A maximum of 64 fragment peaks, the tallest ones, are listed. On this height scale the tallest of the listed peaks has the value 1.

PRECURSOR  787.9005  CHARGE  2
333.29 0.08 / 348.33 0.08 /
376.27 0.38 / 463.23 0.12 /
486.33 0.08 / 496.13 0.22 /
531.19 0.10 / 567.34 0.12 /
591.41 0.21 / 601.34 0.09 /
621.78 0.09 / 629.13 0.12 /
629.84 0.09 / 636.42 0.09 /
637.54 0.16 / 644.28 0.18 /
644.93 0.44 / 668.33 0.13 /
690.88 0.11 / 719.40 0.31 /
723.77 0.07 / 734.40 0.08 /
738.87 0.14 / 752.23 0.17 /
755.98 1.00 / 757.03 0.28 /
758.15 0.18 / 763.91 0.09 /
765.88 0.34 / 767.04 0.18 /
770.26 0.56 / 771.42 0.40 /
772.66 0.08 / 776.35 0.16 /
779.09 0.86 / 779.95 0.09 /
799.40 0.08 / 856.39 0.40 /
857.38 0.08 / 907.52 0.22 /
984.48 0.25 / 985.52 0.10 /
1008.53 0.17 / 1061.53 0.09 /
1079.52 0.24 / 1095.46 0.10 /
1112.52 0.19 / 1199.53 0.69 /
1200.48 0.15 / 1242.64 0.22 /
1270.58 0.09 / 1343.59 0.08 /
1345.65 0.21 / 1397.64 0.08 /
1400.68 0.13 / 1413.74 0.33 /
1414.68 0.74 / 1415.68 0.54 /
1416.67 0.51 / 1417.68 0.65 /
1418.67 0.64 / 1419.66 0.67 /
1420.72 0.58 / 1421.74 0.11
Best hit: [+304.2071]-ASQQGMTAYGTR (prob. 99%)
PTMs: a TMTpro tag on the N-terminus
Chemical formula: C59[13C]7H108N18[15N]2O22S
Calculated mass: 1573.7843 Da
Matched intensity: 36%
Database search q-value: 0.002
Source protein: Calponin-1 (Cnn1, Q08290)
Protein positions: 174-185
Species: Rattus norvegicus
Precursor neutral mass: 1573.786 Da
Peptide ends: one end was not made by the enzyme
Order taken from the database: G10-T11
Matched peaks:
m/z 333.29: y3
m/z 348.33: a1
m/z 376.27: b1
m/z 463.23: b2
m/z 496.13: y4
m/z 567.34: y5
m/z 591.41: b3
m/z 668.33: y6
m/z 719.40: b4
m/z 776.35: b5
m/z 779.09: parent-H2O²⁺
m/z 799.40: y7
m/z 856.39: y8
m/z 857.38: y8 iso1
m/z 907.52: b6
m/z 984.48: y9
m/z 985.52: y9 iso1
m/z 1008.53: b7
m/z 1061.53: b8-H2O
m/z 1079.52: b8
m/z 1095.46: y10-NH3
m/z 1112.52: y10
m/z 1199.53: y11
m/z 1200.48: y11 iso1
m/z 1242.64: b9
m/z 1400.68: b11

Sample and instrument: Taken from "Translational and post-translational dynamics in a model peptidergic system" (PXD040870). The sample comes from Rattus norvegicus. Experimental condition: strain: Sprague Dawley; material: supraoptic nucleus (neuronal cell bodies); group: treatments mixed within TMT plex: control and 48 h water deprivation; fraction: 13. The peptides result from digestion with trypsin. Instrument: Orbitrap Fusion Lumos; fragmentation: CID. MS2 resolution: low (0.5 m/z tolerance).